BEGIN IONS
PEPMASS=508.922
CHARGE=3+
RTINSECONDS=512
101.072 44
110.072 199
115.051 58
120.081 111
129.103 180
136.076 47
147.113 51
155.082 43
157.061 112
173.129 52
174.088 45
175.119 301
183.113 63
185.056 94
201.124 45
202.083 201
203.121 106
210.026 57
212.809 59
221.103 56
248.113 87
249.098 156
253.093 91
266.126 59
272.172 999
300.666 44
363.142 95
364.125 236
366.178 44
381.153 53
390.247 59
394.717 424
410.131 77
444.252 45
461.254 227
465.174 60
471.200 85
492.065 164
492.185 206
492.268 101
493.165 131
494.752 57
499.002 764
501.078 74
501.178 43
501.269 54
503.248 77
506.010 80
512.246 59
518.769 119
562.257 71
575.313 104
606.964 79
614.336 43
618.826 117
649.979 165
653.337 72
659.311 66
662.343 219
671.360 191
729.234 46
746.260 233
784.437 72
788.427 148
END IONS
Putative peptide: SNSSIDHLGSHSKR
Assignment confidence: 0.99
Theoretical neutral mass: 1523.7441 Da
Share of listed intensity explained: 25%
Bonds covered: 10 of 13
Source protein: Protein Shroom2 (SHROOM2, Q13796)
Position in protein: 193-206
Peak annotations: 175.119 -> y1 +R | 390.247 -> y3 +SK | 614.336 -> y5 +SH | 671.360 -> y6 +G | 784.437 -> y7 +L | 461.254 -> y8²⁺ +H | 518.769 -> y9²⁺ +D | 575.313 -> y10²⁺ +I | 618.826 -> y11²⁺ +S | 662.343 -> y12²⁺ +S | 202.083 -> b2 +SN | 185.056 -> b2-NH3 | 174.088 -> a2 | 503.248 -> precursor-NH3³⁺ | 366.178 -> internal-IDH | 110.072 -> immonium H

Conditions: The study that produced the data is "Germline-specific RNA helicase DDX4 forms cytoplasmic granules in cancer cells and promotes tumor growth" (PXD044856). This sample is of Homo sapiens origin. Conditions of this sample: treatment: anti-DDX4 immunoprecipitation; extract: immunoprecipitate. Proteins were subjected to digestion with trypsin. Instrument: LTQ Orbitrap Elite; fragmentation: HCD.